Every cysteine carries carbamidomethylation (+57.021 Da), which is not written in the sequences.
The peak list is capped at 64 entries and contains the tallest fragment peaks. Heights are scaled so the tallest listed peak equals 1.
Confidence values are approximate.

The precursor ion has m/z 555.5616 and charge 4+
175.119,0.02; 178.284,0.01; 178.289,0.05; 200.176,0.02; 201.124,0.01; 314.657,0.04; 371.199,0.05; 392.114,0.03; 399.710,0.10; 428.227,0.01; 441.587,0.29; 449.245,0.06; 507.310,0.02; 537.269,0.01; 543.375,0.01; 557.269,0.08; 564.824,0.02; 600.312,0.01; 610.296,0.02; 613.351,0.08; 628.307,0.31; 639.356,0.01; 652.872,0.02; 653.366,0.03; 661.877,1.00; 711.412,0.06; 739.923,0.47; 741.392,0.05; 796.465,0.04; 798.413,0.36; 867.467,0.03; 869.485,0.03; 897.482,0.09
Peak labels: 175.119 is y1+, 314.657 is b6++, 371.199 is b7++, 399.710 is b8++, 428.227 is b4+, 441.587 is y11+++, 449.245 is b9++, 507.310 is y8++, 543.375 is y4+, 557.269 is b5+, 564.824 is y9++, 600.312 is a6+, 610.296 is b6-H2O+, 613.351 is y10++, 628.307 is b6+, 652.872 is y11-H2O++, 653.366 is y11-NH3++, 661.877 is y11++, 711.412 is y12++, 739.923 is y13++, 741.392 is b7+, 796.465 is y14++, 798.413 is b8+, 869.485 is a9+, 897.482 is b9+
Plausible peptides:
- RAEAEALGVPPDLIEDVLRR: almost certain
PTMs: none; Molecular formula: C96H163N29O31; Error: +4.6 ppm; Matched intensity: 95%; Bond coverage: 11 of 19; Species: Escherichia coli; Neutral mass: 2218.217 Da

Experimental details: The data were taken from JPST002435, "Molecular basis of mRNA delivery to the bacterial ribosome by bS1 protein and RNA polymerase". In terms of species, the sample is from Escherichia coli. Recorded for this sample: fraction: peptide SEC fraction 8. Protein digestion was performed with trypsin. MS2 spectra: HCD, acquired on Orbitrap Fusion Lumos.